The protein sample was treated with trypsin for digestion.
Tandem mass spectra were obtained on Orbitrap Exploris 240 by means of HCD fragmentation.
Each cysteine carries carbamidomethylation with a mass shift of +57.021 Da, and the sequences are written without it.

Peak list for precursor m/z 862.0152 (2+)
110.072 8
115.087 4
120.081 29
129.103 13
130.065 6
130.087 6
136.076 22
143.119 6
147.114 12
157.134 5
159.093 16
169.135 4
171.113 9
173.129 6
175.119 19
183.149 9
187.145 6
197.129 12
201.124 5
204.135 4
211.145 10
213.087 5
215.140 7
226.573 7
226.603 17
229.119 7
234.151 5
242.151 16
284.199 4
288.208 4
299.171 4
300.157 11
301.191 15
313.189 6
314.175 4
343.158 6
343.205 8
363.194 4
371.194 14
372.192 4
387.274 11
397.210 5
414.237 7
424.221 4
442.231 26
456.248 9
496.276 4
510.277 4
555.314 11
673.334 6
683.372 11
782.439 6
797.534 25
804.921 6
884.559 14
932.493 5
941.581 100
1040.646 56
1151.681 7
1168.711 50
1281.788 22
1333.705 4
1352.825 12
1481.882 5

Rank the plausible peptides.
AAVEALQVGSPLSIVIR
Confidence: secure, 99%

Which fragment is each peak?
175.12: y1; 288.21: y2; 387.27: y3; 797.53: y7; 884.56: y8; 941.58: y9; 1040.65: y10; 1168.71: y11; 1281.79: y12; 1352.83: y13; 1481.88: y14; 242.15: b3; 371.19: b4; 442.23: b5; 555.31: b6; 683.37: b7; 782.44: b8; 1151.68: y11-NH3; 424.22: b5-H2O; 115.09: a2; 414.24: a5; 143.12: internal-AV-CO; 171.11: internal-AV; 173.13: internal-LS-CO; 183.15: internal-PL-CO; 201.12: internal-LS; 211.15: internal-PL; 229.12: internal-VE; 300.16: internal-AVE; 313.19: internal-ALQ; 372.19: internal-QVGS

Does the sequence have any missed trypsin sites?
It has none.

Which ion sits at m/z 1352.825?
You are looking at y13 at m/z 1352.825, which corresponds to the last 13 residues (ALQVGSPLSIVIR), charge 1+.

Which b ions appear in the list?
b3, b4, b5, b6, b7 and b8.

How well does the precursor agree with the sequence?
A theoretical m/z of 862.0093 puts the error at +6.9 ppm.